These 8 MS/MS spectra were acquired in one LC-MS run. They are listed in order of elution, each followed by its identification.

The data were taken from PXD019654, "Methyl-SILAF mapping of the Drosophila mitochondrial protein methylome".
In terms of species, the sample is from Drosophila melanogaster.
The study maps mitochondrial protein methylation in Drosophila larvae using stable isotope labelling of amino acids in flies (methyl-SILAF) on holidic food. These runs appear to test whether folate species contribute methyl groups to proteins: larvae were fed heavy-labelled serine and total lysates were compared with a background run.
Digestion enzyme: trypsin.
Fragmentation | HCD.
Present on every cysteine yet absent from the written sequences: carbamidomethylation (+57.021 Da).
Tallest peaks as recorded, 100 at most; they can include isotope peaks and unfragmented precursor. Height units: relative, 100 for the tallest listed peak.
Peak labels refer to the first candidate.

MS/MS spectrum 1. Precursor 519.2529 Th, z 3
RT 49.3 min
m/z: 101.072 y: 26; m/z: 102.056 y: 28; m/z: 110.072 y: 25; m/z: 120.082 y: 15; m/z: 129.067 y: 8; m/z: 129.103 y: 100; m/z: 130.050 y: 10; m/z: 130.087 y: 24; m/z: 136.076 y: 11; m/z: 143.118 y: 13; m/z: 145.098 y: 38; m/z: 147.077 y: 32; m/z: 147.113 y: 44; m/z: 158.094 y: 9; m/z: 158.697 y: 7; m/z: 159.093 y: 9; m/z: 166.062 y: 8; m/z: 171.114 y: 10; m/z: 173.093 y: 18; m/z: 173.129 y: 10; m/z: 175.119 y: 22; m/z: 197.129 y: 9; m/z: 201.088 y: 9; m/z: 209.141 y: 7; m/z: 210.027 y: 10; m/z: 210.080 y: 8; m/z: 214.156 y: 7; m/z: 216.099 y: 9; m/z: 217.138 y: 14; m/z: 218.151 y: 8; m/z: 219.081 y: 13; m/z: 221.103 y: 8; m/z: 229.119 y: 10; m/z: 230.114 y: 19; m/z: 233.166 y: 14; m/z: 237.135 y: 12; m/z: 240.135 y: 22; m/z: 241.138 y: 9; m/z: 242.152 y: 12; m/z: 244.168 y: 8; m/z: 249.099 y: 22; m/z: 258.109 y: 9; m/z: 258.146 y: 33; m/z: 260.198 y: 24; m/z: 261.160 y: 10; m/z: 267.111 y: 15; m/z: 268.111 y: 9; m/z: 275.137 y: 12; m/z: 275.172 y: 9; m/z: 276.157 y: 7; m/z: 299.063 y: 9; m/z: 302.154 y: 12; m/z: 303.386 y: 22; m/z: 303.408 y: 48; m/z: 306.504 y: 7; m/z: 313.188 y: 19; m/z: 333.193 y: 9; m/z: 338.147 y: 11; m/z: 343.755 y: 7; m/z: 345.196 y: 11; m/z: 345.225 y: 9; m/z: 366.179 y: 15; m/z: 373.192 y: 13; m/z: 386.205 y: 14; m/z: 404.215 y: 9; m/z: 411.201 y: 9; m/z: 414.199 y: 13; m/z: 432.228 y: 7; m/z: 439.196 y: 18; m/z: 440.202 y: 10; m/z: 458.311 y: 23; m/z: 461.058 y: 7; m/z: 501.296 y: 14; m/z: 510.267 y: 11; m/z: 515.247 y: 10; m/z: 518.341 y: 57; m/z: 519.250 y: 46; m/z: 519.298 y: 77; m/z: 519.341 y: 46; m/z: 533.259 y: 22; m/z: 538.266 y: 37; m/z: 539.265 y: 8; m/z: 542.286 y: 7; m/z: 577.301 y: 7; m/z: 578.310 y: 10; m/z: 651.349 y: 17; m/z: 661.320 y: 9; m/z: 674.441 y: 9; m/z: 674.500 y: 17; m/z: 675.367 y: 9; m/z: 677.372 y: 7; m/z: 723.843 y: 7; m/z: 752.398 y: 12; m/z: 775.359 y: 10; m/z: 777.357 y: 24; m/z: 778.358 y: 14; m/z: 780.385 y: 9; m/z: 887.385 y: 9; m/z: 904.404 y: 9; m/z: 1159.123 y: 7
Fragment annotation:
129.103,y_1-H2O
147.113,y_1
145.098,a_2
538.266,b_5
258.146,y_2-NH3
102.056,imm E
101.072,imm Q
110.072,imm H
130.087,y_1-NH3
533.259,y_4
439.196,b_4
173.093,b_2
651.349,b_6
366.179,int(EHV)
386.205,y_3-H2O
752.398,a_7
338.147,int(AEH)
510.267,a_5
515.247,y_4-H2O
775.359,y_6
440.202,b_4 iso1
780.385,b_7
904.404,y_7
404.215,y_3
887.385,y_7-NH3
275.172,y_2
661.320,y_5
411.201,a_4
539.265,b_5 iso1
Potential peptides:
#1 TAEHVIENQEEQK via the M+1 peak - very strong
PTMs: none
Residues whose order the peaks leave open: T1-A2, E3-H4

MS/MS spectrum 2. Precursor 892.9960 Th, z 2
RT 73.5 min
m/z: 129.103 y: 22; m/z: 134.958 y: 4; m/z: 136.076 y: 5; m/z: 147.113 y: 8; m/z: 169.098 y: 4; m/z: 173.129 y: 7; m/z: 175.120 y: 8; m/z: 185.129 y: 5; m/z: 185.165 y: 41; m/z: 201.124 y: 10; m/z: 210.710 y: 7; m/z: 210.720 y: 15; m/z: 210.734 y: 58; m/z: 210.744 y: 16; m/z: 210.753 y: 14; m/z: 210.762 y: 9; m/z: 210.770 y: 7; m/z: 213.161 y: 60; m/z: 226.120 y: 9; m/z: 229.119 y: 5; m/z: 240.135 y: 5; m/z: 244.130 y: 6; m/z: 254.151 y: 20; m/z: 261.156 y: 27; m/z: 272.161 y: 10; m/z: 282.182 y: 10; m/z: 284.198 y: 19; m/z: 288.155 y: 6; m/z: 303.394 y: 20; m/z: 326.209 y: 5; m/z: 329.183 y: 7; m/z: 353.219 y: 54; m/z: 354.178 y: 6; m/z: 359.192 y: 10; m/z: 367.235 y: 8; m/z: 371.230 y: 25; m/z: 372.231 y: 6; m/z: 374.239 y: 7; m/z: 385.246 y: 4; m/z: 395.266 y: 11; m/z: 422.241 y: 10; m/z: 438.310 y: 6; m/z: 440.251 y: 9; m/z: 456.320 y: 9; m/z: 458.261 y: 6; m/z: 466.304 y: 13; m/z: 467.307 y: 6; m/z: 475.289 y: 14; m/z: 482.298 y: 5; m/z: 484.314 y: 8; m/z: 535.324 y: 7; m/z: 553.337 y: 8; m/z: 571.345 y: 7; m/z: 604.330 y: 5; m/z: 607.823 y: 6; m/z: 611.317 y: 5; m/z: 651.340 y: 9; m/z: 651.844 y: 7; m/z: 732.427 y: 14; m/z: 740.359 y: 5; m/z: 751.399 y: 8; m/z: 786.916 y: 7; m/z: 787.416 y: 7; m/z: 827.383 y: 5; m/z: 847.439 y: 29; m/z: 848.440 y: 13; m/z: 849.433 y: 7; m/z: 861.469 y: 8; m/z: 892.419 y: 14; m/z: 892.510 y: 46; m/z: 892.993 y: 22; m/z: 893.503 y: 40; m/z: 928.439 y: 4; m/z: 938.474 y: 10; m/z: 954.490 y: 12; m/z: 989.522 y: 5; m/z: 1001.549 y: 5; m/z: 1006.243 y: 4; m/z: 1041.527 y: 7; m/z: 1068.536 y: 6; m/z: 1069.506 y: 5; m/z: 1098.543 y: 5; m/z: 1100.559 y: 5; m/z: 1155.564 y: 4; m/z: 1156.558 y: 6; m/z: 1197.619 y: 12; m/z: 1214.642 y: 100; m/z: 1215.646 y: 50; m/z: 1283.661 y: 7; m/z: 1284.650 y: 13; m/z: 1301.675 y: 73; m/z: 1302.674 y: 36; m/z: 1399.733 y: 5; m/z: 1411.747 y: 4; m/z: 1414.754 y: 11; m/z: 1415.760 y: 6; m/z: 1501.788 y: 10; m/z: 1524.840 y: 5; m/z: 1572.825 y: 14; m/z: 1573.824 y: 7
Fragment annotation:
1214.642,y_10
1301.675,y_11
213.161,b_2
353.219,b_4-H2O
1215.646,y_10 iso1
185.165,a_2
1302.674,y_11 iso1
261.156,y_2
371.230,b_4
129.103,y_1-H2O
892.993,prec 2+
254.151,int(LAS-H2O)
284.198,b_3
1572.825,y_14
475.289,y_4
732.427,y_6
466.304,b_5-H2O
1284.650,y_11-NH3
1197.619,y_10-NH3
1414.754,y_12
1501.788,y_13
359.192,int(KET)
272.161,int(LAS)
201.124,int(SI)
651.340,y_11 2+
226.120,int(PQ)
456.320,a_5
751.399,y_13 2+
147.113,y_1
484.314,b_5
553.337,b_6-H2O
861.469,y_7
786.916,y_14 2+
651.844,y_11 2+ iso1
787.416,y_14 2+ iso1
329.183,int(TLN)
374.239,y_3
1573.824,y_14 iso1
571.345,b_6
1283.661,y_11-H2O
173.129,int(SI-CO)
1415.760,y_12 iso1
458.261,y_4-NH3
372.231,b_4 iso1
467.307,b_5-H2O iso1
244.130,y_2-NH3
354.178,int(PQQ)
607.823,y_10 2+
288.155,int(SIS)
989.522,y_8
604.330,y_5
185.129,int(LA)
740.359,int(PQQEKE)
611.317,int(PQQEK)
1100.559,y_9-NH3
1524.840,b_14
1411.747,b_13
385.246,int(LASI)
Potential peptides:
#1 VLASISPQQEKETLNK - very strong
PTMs: none
Residues whose order the peaks leave open: V1-L2, P7-Q8

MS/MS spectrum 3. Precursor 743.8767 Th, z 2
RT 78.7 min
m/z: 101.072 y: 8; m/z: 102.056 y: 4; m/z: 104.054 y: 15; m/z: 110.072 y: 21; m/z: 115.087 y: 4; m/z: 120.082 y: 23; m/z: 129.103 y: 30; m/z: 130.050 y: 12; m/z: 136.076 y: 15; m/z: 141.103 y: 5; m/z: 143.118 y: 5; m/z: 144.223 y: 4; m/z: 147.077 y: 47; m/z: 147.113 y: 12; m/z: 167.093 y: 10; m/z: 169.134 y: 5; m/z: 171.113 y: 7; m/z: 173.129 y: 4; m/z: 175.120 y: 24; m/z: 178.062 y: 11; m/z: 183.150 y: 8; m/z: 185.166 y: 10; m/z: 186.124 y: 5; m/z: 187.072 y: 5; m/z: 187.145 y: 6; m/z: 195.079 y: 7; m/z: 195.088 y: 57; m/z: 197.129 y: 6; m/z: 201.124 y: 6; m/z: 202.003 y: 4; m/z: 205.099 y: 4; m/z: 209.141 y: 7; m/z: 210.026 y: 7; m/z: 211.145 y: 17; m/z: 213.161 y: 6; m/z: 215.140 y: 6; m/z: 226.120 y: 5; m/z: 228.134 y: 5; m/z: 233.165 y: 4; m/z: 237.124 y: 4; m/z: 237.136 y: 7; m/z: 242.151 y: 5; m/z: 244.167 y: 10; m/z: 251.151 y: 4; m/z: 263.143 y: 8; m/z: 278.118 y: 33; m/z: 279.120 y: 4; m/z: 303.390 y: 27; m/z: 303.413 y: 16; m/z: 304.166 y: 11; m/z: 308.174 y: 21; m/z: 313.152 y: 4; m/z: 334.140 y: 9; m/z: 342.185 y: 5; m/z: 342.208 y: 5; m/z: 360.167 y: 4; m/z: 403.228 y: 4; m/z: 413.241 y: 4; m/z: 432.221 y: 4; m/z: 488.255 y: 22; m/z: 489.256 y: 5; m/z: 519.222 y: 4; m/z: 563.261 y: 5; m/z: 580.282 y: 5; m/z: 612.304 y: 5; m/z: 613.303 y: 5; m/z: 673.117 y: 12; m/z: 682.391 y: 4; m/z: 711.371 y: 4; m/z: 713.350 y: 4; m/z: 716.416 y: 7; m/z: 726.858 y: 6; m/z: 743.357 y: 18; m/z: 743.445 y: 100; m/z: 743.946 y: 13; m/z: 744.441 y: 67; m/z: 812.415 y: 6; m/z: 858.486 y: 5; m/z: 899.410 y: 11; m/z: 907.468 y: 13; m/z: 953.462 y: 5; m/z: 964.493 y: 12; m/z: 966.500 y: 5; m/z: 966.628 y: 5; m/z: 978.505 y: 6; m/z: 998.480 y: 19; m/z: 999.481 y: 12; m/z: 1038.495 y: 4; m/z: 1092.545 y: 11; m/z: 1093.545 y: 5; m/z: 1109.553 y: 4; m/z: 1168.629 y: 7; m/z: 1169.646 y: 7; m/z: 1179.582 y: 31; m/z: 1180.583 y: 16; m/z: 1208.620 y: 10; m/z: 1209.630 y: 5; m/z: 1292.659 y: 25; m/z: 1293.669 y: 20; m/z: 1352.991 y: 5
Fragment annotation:
195.088,b_2
1179.582,y_10
1292.659,y_11
175.120,y_1
120.082,imm F
110.072,imm H
308.174,b_3
1293.669,y_11 iso1
1180.583,y_10 iso1
907.468,y_7
1092.545,y_9
304.166,y_2
167.093,a_2
101.072,imm Q
978.505,y_8
563.261,b_6-NH3
1093.545,y_9 iso1
580.282,b_6
432.221,y_3
102.056,imm E
Potential peptides:
#1 GHLSNASQFLQER - very strong
PTMs: none
Residues whose order the peaks leave open: G1-H2, S7-L10

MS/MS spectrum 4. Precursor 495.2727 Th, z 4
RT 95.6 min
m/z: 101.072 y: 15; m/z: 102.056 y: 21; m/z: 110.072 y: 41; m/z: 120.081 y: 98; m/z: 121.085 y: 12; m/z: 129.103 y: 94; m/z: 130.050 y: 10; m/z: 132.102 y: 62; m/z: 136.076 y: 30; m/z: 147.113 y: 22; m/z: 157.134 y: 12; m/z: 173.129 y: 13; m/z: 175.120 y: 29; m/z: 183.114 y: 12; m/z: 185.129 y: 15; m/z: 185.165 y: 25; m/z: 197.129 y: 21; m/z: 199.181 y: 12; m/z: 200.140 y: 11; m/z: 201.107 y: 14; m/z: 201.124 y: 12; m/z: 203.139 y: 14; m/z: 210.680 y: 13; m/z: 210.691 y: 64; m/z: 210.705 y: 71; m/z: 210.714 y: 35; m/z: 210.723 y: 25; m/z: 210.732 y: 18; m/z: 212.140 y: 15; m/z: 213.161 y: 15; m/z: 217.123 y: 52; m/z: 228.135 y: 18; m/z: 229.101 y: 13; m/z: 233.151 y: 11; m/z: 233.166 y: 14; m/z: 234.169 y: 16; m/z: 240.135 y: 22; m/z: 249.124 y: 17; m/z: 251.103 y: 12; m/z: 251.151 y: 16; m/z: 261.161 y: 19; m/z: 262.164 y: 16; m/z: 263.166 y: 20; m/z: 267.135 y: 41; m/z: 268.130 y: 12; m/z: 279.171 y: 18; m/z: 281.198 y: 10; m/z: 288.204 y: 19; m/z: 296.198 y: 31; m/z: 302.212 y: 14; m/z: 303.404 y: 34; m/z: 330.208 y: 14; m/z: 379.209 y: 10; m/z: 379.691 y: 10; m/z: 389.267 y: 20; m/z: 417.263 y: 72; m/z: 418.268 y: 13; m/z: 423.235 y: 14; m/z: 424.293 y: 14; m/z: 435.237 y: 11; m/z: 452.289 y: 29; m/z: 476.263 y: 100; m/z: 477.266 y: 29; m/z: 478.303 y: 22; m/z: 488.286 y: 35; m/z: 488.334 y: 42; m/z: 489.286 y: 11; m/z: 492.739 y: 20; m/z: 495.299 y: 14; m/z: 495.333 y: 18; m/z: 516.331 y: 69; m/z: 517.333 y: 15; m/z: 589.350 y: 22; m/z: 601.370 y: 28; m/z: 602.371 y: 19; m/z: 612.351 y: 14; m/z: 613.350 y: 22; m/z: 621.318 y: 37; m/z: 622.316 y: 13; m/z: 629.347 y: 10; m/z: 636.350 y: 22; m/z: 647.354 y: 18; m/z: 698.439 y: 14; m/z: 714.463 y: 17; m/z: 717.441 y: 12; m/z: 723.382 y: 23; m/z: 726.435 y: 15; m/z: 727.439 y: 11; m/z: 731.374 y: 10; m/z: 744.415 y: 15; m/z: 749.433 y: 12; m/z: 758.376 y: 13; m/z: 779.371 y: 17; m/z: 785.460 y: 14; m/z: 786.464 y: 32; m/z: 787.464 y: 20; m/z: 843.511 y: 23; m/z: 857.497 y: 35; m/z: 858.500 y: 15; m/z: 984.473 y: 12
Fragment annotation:
476.263,y_4
120.081,imm F
417.263,b_3
516.331,b_4
488.334,a_4
477.266,y_4 iso1
175.120,y_1
589.350,y_5
102.056,imm E
389.267,a_3
101.072,imm Q
517.333,b_4 iso1
418.268,b_3 iso1
717.441,y_6
121.085,imm F iso1
731.374,y_13 2+
379.209,y_3
Potential peptides:
#1 RFIVPTDSSQEKIPFGR via the M+1 peak - very strong
PTMs: none
Residues whose order the peaks leave open: R1-I3, P5-E11, F15-G16

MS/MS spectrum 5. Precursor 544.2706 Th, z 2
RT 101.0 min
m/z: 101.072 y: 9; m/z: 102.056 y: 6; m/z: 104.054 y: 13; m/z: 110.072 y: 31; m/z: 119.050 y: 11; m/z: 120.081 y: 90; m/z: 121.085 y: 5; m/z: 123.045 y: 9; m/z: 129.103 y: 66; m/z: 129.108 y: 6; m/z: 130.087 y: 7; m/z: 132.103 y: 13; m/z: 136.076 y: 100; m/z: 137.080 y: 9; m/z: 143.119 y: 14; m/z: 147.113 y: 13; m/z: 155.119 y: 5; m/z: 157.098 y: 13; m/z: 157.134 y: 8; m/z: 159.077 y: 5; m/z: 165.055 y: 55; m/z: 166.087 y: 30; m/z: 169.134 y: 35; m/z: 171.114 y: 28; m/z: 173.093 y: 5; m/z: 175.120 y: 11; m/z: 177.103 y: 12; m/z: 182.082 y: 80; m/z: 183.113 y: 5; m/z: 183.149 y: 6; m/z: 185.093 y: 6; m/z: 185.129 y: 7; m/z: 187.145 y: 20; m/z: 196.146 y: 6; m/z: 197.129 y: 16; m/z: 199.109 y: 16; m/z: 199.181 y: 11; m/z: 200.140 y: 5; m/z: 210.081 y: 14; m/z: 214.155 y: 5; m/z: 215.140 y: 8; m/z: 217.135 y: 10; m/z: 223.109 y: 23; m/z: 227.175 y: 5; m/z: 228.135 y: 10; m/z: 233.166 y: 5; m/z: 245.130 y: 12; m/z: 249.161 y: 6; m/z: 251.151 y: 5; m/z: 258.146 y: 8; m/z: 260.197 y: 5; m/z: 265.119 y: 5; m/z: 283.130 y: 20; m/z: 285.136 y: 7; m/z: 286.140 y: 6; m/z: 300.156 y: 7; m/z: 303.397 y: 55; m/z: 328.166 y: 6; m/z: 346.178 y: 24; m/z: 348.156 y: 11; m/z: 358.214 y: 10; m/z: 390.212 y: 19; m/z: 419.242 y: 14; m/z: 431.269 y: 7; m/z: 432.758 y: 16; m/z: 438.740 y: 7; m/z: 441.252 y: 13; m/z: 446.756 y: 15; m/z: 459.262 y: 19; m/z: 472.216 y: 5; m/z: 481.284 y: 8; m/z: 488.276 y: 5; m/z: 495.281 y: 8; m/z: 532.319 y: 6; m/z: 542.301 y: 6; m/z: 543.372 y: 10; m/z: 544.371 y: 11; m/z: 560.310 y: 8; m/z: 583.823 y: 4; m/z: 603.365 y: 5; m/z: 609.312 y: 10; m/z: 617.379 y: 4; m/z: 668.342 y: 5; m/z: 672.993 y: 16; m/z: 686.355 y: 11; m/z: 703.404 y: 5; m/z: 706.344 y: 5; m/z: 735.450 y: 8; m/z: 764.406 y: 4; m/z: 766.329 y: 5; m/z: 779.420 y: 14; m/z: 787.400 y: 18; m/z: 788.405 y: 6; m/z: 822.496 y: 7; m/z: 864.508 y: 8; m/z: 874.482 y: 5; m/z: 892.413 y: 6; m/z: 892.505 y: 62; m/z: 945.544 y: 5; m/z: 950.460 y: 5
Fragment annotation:
136.076,imm Y
120.081,imm F
182.082,y_1
171.114,a_2
346.178,b_3
283.130,y_2
459.262,b_4
787.400,b_8-H2O
199.109,b_2
441.252,b_4-H2O
686.355,b_7-H2O
358.214,int(PFL)
137.080,imm Y iso1
560.310,b_5
431.269,a_4
542.301,b_5-H2O
788.405,b_8-H2O iso1
328.166,b_3-H2O
532.319,a_5
121.085,imm F iso1
265.119,y_2-H2O
Potential peptides:
#1 TPFLTSGTTY - very strong
PTMs: none
Residues whose order the peaks leave open: T1-P2, S6-T8

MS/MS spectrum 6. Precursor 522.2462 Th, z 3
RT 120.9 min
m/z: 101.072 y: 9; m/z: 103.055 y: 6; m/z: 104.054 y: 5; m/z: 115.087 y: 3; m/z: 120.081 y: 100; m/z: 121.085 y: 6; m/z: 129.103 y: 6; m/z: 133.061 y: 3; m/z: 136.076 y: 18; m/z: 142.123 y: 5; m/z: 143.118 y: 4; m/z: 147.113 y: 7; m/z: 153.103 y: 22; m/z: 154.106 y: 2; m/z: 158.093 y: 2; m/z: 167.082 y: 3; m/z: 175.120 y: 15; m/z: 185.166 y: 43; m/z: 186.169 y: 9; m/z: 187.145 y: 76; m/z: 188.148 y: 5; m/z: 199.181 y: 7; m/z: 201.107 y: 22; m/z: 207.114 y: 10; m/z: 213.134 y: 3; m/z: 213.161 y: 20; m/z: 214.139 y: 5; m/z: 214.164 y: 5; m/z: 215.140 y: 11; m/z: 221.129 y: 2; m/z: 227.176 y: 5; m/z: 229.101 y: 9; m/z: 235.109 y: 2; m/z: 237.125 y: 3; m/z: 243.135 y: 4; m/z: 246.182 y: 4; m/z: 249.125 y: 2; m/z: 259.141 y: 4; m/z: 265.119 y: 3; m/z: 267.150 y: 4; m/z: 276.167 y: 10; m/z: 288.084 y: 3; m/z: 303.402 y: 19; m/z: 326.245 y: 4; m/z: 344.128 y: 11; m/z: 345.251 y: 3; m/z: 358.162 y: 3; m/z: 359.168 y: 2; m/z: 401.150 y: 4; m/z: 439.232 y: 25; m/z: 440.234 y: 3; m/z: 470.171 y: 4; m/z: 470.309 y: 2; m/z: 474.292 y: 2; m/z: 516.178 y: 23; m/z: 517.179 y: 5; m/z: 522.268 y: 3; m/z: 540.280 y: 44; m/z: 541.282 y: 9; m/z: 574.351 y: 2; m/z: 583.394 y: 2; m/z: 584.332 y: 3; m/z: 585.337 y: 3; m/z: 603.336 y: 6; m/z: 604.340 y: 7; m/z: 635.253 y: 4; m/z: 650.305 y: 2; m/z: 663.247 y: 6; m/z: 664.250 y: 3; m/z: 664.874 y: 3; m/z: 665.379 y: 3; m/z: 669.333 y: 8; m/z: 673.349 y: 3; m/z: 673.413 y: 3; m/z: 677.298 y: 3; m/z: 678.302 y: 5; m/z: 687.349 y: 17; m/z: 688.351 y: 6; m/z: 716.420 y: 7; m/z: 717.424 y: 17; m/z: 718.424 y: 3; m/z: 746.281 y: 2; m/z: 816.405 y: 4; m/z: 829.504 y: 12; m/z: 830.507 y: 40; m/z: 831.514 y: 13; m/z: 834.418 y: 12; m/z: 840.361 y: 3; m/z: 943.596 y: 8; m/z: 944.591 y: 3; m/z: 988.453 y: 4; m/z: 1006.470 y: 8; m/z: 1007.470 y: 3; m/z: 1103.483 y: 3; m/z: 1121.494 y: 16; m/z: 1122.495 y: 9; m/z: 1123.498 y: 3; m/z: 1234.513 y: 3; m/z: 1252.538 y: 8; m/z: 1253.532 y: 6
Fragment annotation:
120.081,imm F
187.145,a_2
540.280,y_4
439.232,y_3
516.178,int(PMDGD)
201.107,int(PM-CO)
136.076,imm Y
687.349,y_5
1121.494,y_9
175.120,y_1
834.418,y_6
215.140,b_2
344.128,int(PMD)
276.167,y_2
229.101,int(PM)
1122.495,y_9 iso1
541.282,y_4 iso1
1006.470,y_8
669.333,y_5-H2O
1252.538,y_10
663.247,int(PMDGDF)
688.351,y_5 iso1
121.085,imm F iso1
1253.532,y_10 iso1
517.179,int(PMDGD) iso1
188.148,a_2 iso1
104.054,imm M
816.405,y_6-H2O
259.141,y_2-NH3
988.453,y_8-H2O
401.150,int(PMDG)
440.234,y_3 iso1
265.119,int(TY)
237.125,int(TY-CO)
288.084,int(DGD)
1123.498,y_9 iso2
664.250,int(PMDGDF) iso1
1007.470,y_8 iso1
522.268,y_4-H2O
1103.483,y_9-H2O
158.093,y_1-NH3
221.129,int(FT-CO)
249.125,int(FT)
Potential peptides:
#1 TIPMDGDFFTYTR via the M+1 peak - very strong
PTMs: none
Residues whose order the peaks leave open: T1-I2, G6-D7

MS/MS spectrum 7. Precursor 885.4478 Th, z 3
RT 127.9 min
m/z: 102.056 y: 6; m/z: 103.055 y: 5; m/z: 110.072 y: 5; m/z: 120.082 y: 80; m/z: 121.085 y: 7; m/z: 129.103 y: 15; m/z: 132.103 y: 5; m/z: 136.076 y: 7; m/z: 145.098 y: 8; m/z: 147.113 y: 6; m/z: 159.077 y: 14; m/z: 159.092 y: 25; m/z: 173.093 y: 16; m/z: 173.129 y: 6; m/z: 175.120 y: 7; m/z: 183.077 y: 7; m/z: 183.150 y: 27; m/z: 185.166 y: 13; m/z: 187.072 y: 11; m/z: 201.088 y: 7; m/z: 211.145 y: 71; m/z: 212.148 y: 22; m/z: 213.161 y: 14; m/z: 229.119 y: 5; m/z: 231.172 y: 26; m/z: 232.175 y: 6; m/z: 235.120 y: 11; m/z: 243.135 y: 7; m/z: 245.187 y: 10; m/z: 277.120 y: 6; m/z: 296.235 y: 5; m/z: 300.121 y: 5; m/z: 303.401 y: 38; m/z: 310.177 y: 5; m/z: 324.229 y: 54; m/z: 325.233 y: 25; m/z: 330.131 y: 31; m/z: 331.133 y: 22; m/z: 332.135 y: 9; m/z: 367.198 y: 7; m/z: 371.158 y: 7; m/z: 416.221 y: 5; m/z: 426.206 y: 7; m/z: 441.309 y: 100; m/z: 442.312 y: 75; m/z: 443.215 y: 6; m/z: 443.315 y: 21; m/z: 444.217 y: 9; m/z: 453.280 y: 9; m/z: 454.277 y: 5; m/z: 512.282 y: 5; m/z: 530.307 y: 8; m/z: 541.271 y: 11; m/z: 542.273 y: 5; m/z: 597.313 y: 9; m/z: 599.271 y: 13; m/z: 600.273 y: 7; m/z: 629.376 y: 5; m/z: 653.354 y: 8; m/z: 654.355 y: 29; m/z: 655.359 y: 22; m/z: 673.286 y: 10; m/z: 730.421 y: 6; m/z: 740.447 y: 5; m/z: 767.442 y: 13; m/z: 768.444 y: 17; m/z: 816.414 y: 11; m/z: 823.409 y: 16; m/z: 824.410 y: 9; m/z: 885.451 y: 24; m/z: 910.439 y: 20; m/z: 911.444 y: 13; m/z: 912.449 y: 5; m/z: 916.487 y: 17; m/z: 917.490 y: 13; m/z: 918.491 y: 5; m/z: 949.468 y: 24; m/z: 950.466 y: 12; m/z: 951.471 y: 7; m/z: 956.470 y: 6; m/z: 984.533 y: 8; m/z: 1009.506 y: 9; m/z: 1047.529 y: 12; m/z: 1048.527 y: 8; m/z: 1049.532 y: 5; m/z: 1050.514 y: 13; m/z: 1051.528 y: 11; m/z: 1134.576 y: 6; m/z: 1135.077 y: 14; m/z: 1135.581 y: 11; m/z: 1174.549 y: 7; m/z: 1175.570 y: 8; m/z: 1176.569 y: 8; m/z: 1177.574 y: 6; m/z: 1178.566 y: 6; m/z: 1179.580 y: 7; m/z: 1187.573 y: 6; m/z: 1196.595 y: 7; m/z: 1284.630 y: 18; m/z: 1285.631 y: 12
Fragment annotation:
120.082,imm F
159.092,imm W
885.451,prec 3+
949.468,y_8
1284.630,y_11
129.103,y_1-H2O
159.077,b_2
1135.077,y_19 2+ iso1
1050.514,y_9
950.466,y_8 iso1
1285.631,y_11 iso1
1135.581,y_19 2+ iso2
453.280,int(PLNK)
121.085,imm F iso1
367.198,y_3
136.076,imm Y
951.471,y_8 iso2
1187.573,y_10
102.056,imm E
147.113,y_1
1134.576,y_19 2+
110.072,imm H
310.177,y_2
Potential peptides:
#1 SALDPLNKPTFWPHTPEEQVGYK - very strong
PTMs: none
Residues whose order the peaks leave open: S1-A2, L3-D4, P5-W12, P16-V20

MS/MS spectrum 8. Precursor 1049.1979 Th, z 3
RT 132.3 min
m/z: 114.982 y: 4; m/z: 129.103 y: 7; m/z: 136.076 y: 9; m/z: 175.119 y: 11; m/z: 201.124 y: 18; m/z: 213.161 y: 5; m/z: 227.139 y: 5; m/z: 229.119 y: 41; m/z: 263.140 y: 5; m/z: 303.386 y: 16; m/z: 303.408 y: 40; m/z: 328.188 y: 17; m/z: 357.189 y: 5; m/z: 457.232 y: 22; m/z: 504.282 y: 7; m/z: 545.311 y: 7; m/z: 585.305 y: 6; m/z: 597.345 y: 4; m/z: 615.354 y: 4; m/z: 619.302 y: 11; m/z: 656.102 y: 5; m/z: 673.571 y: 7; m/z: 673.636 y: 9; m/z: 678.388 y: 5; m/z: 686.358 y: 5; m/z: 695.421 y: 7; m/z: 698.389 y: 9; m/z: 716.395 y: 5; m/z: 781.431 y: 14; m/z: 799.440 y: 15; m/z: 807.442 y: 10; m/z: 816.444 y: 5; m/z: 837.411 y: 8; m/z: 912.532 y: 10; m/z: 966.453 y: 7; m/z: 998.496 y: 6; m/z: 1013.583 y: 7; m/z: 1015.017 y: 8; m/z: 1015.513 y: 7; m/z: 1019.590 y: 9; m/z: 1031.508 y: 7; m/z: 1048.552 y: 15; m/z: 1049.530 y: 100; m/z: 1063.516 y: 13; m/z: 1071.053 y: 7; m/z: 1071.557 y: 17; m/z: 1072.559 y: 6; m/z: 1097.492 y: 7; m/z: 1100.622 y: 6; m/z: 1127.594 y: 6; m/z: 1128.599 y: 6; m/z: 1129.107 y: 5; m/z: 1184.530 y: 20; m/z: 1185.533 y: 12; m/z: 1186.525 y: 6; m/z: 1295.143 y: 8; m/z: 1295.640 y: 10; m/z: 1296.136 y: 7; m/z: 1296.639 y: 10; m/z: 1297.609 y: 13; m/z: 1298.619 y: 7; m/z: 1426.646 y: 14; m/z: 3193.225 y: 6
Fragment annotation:
229.119,b_2
457.232,b_4
1184.530,y_10
201.124,a_2
328.188,b_3
1426.646,y_12
1063.516,y_18-H2O 2+
1297.609,y_11
1185.533,y_10 iso1
619.302,y_5
175.119,y_1
1295.640,y_22 2+ iso1
1296.639,y_22 2+ iso3
136.076,imm Y
837.411,y_7
1295.143,y_22 2+
545.311,int(PKGYV)
1296.136,y_22 2+ iso2
1298.619,y_11 iso1
1097.492,y_9
966.453,y_8
504.282,y_4
263.140,int(YV)
213.161,int(IV)
357.189,int(NNK)
Potential peptides:
#1 DIVEVPKGYVYVNNKELSMEFADITDR via the M+1 peak - very strong
PTMs: none
Residues whose order the peaks leave open: D1-I2, P6-K15, F21-A22, I24-D26